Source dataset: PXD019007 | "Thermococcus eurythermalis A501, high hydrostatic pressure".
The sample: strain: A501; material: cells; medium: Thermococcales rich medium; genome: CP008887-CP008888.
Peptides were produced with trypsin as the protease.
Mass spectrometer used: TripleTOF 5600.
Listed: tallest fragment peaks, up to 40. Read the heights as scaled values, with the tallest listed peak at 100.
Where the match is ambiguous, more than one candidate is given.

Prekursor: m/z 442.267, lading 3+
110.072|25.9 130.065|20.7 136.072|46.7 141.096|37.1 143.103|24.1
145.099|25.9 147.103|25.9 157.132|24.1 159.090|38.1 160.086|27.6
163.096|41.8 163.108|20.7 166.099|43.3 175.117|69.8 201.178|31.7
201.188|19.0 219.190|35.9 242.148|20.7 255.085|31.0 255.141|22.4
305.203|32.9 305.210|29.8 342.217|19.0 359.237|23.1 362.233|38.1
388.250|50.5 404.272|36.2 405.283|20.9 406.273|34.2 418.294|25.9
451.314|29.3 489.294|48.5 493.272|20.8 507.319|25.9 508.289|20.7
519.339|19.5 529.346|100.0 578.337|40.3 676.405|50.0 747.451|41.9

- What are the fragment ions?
  y1 at 175.117; y3 at 359.237; y5 at 529.346; y6 at 676.405; y7 at 747.451; b3 at 578.337; b2-H2O at 489.294; internal-GLA at 242.148; cleaved tag at 305.210

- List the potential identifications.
  (itraq8)-TTAAFGLAIR (firm)

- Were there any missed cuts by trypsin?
  Missed cleavages: none.